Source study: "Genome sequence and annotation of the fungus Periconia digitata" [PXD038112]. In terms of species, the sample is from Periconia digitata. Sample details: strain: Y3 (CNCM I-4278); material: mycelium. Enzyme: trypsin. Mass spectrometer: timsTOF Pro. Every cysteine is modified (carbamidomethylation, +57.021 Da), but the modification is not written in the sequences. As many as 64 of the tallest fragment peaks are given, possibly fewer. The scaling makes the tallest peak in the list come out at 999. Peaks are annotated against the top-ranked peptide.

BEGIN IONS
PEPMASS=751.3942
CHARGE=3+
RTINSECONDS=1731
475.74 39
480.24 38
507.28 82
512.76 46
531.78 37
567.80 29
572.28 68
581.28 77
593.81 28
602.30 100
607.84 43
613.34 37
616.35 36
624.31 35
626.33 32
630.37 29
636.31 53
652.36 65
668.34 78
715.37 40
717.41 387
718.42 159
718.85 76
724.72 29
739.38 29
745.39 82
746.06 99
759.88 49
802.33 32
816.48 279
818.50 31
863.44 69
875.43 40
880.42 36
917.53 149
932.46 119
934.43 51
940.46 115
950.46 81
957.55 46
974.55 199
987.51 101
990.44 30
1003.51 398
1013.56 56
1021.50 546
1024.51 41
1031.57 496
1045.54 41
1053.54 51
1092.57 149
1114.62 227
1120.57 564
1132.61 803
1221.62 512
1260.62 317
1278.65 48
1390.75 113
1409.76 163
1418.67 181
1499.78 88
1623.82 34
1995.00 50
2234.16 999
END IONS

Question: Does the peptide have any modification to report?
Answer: No, nothing to report.

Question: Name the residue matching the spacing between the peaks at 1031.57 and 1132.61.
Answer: The spacing comes out at 101.04. That corresponds to threonine (T), residue mass 101.05.

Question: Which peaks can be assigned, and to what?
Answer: 630.37 -> y5; 717.41 -> y6 +S; 816.48 -> y7 +V; 917.53 -> y8 +T; 974.55 -> y9 +G; 1031.57 -> y10 +G; 1132.61 -> y11 +T; 616.35 -> y12++ +V; 636.31 -> b7; 863.44 -> b9 +NI; 950.46 -> b10 +S; 475.74 -> b10++; 1021.50 -> b11 +A; 1120.57 -> b12 +V; 1221.62 -> b13 +T; 1278.65 -> b14 +G; 668.34 -> b15++ +G; 718.85 -> b16++ +T; 940.46 -> b20++; 1053.54 -> b22++ +II; 613.34 -> y5-NH3; 1013.56 -> y10-H2O; 507.28 -> y10-H2O++; 1114.62 -> y11-H2O; 607.84 -> y12-NH3++; 932.46 -> b10-H2O; 1003.51 -> b11-H2O; 602.30 -> b13-H2O++; 1260.62 -> b14-H2O; 759.88 -> b17-NH3++; 1092.57 -> a12; 745.39 -> prec-H2O+++

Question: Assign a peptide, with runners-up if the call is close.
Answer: AGGAELHNISAVTGGTVSQEIIK
P(correct): 99%

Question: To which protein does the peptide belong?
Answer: NEDD8-activating enzyme E1 regulatory subunit (PDIGIT_LOCUS5538, A0A9W4UA82), residues 516 to 538.

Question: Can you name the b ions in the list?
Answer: b7, b9, b10, b11, b12, b13, b14, b15, b16, b20 and b22.

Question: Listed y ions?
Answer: y5, y6, y7, y8, y9, y10, y11 and y12.

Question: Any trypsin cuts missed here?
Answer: Missed cleavages: none.